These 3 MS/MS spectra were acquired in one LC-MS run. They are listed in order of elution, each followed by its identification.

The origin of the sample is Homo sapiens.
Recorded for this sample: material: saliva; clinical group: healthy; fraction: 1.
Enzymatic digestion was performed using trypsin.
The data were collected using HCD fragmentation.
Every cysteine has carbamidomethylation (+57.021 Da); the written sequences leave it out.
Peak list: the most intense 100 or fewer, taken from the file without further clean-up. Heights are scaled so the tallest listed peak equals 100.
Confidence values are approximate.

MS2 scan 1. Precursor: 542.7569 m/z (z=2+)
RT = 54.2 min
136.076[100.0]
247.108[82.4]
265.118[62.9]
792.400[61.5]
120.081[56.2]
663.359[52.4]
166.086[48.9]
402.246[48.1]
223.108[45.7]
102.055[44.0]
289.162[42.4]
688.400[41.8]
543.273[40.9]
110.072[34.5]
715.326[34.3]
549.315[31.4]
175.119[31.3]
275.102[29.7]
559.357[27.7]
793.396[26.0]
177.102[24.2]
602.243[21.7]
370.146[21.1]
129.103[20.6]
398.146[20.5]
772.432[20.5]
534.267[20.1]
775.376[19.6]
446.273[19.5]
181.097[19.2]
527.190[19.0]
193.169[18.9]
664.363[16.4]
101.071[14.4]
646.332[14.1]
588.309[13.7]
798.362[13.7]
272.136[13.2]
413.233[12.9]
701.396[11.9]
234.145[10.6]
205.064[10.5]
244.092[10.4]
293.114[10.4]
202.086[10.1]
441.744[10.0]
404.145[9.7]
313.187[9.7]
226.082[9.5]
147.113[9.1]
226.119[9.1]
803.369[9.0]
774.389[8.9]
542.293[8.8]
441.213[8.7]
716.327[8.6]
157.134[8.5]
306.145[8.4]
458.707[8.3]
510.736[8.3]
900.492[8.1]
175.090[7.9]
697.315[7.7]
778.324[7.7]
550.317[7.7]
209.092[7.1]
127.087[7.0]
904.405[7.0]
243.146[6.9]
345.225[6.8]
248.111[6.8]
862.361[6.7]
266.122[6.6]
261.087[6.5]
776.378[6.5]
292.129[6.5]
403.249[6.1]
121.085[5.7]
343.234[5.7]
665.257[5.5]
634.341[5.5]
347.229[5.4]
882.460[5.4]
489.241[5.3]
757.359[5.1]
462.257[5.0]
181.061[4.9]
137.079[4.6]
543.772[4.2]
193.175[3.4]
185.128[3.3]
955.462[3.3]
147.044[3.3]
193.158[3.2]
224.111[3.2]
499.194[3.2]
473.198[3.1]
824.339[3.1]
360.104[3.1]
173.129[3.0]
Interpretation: Q[Deamidated]YENFINR
Posterior probability: 99%
Alternative assignments: none close
Elemental formula: C48H69N13O16
Taxon: Homo sapiens
Assigned peaks: imm(Y) 136.08, a2 265.12, y6 792.40, imm(F) 120.08, y5 663.36, y3 402.25, a1 102.06, y2 289.16, y4 549.32, y1 175.12, b2-H2O 275.10, y6-NH3 775.38, y5 iso1 664.36, y5-NH3 646.33, y2-NH3 272.14, internal EN 244.09, b2 293.11, b3-H2O 404.15, internal EN-H2O 226.08, y6-H2O 774.39, y4 iso1 550.32, a2 iso1 266.12, y6-NH3 iso1 776.38, y3 iso1 403.25, imm(F) iso1 121.09, b5-H2O 665.26, imm(Y) iso1 137.08, y7 955.46

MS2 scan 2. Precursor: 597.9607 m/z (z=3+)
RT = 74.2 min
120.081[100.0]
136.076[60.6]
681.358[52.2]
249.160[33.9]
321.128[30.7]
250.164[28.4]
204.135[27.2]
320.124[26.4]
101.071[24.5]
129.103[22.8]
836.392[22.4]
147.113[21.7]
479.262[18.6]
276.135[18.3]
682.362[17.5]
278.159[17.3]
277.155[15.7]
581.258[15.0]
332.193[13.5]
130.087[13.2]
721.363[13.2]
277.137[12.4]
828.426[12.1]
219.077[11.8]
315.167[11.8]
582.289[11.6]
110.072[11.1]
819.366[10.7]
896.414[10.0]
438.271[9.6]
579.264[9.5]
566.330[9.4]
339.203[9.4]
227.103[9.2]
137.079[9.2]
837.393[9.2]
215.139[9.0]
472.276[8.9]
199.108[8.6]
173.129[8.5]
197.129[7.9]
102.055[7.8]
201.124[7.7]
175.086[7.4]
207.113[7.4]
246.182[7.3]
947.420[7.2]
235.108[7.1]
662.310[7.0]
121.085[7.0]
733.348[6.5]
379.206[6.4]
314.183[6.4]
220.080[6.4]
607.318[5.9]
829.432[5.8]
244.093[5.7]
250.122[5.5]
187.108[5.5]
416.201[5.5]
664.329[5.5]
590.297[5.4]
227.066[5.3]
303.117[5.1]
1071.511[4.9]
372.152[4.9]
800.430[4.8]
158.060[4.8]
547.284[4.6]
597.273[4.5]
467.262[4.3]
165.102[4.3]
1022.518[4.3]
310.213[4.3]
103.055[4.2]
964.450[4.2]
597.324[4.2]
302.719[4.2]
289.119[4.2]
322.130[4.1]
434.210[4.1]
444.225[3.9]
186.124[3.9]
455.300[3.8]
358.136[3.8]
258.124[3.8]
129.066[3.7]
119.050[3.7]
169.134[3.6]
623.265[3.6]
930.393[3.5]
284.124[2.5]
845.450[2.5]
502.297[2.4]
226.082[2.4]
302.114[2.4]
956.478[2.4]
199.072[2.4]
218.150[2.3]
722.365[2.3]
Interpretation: VPLQQN[Deamidated]FQDNQFQGK
Posterior probability: 95%
Alternative assignments: none close
Elemental formula: C79H118N22O26
Taxon: Homo sapiens
Assigned peaks: imm(F) 120.08, b6 681.36, y2 204.14, imm(Q) 101.07, y1-H2O 129.10, y7 836.39, y1 147.11, y4 479.26, b6 iso1 682.36, y3 332.19, y1-NH3 130.09, y6 721.36, b7 828.43, y3-NH3 315.17, internal PLQQN[Deamidated] 582.29, y7-NH3 819.37, b4 438.27, b5 566.33, internal PLQ 339.20, y7 iso1 837.39, b2 197.13, y8-NH3 947.42, imm(F) iso1 121.09, y3-H2O 314.18, y5 607.32, b7 iso1 829.43, y2-NH3 187.11, b6-NH3 664.33, y5-NH3 590.30, b9 1071.51, internal QQN[Deamidated] 372.15, a7 800.43, internal PLQQ 467.26, b3 310.21, y8 964.45, y2-H2O 186.12, internal QDN 358.14, a2 169.13, b8 956.48, y6 iso1 722.37

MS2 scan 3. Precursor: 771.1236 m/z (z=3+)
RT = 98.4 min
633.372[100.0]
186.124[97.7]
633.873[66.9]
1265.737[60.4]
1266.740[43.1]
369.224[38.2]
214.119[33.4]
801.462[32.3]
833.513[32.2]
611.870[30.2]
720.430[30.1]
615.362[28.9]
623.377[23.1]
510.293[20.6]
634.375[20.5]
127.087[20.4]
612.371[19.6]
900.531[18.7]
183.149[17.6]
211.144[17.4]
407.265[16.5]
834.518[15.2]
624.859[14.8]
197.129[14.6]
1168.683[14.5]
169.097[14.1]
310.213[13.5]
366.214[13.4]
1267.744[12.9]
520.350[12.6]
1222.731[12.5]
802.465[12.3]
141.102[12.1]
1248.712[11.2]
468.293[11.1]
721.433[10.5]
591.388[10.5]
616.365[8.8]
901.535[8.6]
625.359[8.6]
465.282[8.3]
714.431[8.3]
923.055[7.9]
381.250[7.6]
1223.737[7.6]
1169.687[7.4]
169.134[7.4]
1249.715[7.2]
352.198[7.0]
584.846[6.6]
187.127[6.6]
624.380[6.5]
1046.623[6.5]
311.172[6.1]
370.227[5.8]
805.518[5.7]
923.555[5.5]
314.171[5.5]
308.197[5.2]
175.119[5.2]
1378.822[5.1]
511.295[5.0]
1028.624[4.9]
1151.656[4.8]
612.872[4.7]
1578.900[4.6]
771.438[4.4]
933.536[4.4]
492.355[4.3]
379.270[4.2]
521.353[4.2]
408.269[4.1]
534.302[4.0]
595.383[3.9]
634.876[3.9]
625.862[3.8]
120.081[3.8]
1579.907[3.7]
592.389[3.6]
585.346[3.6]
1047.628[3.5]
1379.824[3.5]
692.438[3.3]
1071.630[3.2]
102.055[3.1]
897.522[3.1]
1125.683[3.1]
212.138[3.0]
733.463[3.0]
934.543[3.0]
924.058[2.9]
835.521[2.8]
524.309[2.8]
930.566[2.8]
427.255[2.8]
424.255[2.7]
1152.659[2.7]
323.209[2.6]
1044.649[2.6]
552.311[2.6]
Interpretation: NVPLPVIAELPPK[Carbamyl]VSVFVPPR
Posterior probability: 99%
Alternative assignments: none close
Elemental formula: C110H179N27O27
Assigned peaks: y11^2+ 633.37, a2 186.12, y11^2+ iso1 633.87, y11 1265.74, y11 iso1 1266.74, y3 369.22, b2 214.12, y7 801.46, y5 615.36, internal PVIAEL 623.38, internal PVIAE 510.29, y11^2+ iso2 634.38, y8 900.53, internal PL-CO 183.15, internal PL 211.14, internal VPLP 407.27, y11-NH3^2+ 624.86, internal VP 197.13, y10 1168.68, internal VPL 310.21, internal PPK[Carbamyl] 366.21, y11 iso2 1267.74, internal PLPVI 520.35, b12-H2O 1222.73, y7 iso1 802.47, y11-NH3 1248.71, y4 468.29, internal PLPVIA 591.39, y5 iso1 616.37, y8 iso1 901.54, y11-NH3^2+ iso1 625.36, internal PPK[Carbamyl]V 465.28, y6 714.43, internal PVIA 381.25, b12-H2O iso1 1223.74, y10 iso1 1169.69, internal VP-CO 169.13, y11-NH3 iso1 1249.72, y3-NH3 352.20, y10^2+ 584.85, a2 iso1 187.13, internal PVIAEL iso1 624.38, b10 1046.62, b3 311.17, y3 iso1 370.23, internal IAE 314.17, internal PLP 308.20, y1 175.12, y12 1378.82, internal PVIAE iso1 511.30, y10-NH3 1151.66, y14 1578.90, b9 933.54, internal PLPVI iso1 521.35, internal VPLP iso1 408.27, y11^2+ iso3 634.88, y11-NH3^2+ iso2 625.86, imm(F) 120.08, y14 iso1 1579.91, internal PLPVIA iso1 592.39, y10^2+ iso1 585.35, b10 iso1 1047.63, y12 iso1 1379.82, y9 1071.63, imm(E) 102.06, b7 733.46, b9 iso1 934.54, internal IAEL 427.26, b4 424.26, y10-NH3 iso1 1152.66, internal PPK[Carbamyl]VS 552.31